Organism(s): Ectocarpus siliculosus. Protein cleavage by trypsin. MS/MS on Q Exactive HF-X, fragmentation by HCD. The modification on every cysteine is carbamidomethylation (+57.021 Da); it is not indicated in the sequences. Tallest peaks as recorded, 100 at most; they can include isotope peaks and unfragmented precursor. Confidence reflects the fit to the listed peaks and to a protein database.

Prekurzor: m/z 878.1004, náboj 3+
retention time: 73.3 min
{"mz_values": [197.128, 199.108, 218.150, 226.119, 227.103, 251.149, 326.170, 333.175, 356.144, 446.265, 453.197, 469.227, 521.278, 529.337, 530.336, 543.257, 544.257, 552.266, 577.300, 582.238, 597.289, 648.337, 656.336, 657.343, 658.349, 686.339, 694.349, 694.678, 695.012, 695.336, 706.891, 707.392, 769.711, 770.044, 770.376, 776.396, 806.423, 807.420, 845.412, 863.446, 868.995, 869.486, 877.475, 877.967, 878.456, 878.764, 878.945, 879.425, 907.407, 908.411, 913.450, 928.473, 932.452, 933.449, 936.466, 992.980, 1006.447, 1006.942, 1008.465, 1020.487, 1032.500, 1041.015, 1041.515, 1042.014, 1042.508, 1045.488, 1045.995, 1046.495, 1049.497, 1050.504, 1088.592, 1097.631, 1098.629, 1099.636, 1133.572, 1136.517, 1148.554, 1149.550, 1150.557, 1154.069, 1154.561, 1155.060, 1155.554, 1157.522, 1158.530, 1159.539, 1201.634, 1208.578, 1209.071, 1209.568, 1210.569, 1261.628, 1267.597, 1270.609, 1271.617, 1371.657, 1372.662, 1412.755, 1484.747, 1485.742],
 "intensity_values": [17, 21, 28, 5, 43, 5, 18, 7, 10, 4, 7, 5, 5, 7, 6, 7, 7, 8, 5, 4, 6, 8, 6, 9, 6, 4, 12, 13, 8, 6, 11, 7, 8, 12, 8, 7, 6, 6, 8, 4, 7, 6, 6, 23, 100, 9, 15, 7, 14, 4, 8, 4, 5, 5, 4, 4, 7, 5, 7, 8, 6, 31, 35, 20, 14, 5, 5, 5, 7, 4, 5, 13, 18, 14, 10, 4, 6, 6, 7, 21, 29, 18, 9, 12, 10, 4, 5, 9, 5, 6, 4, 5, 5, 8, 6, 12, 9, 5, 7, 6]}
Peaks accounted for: y2 +AK 218.150 | y3 +D 333.175 | y4 +L 446.265 | y5 +M 577.300 | y6 +A 648.337 | y7 +Q 776.396 | y8 +H 913.450 | y10 +DE 1157.522 | y11 +L 1270.609 | y12 +T 1371.657 | y12(2+) 686.339 | y13 +L 1484.747 | y15(2+) +IQ 863.446 | y18(2+) +PEE 1041.015 | y20(2+) +PE 1154.069 | y20(3+) 769.711 | b2 +VP 197.128 | b3 +E 326.170 | b5 +PE 552.266 | b8 +PEE 907.407 | b9 +I 1020.487 | b10 +Q 1148.554 | b11 +L 1261.628 | b17(2+) 992.980 | b20(2+) +AML 1150.557 | y18-17(2+) 1032.500 | internal-PE-28 199.108 | internal-PE 227.103 | internal-EPE 356.144 | internal-PEPE 453.197 | internal-PEEI 469.227 | internal-PEPEE 582.238 | internal-PEEIQ 597.289 | y20(3+) 13C 770.044 | y20(3+) 13C2 770.376 | b8 13C 908.411 | y18(2+) 13C 1041.515 | y18(2+) 13C2 1042.014 | y18(2+) 13C3 1042.508 | b10 13C 1149.550 | y20(2+) 13C 1154.561 | y20(2+) 13C2 1155.060 | y20(2+) 13C3 1155.554 | y10 13C 1158.530 | y10 13C2 1159.539 | y11 13C 1271.617 | y12 13C 1372.662 | y13 13C 1485.742
Possible peptides:
1) VPEPEPEEIQLTLDEHQAMLDAK, probability 95%
Modifications: none
Theoretical neutral mass: 2631.2738 Da
Precursor error: +2.1 ppm
Bond coverage: 16 of 22
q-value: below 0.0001
Species: Ectocarpus siliculosus
Residues whose order the peaks leave open: V1-P2, P4-E5, P6-E8, D14-E15, A22-K23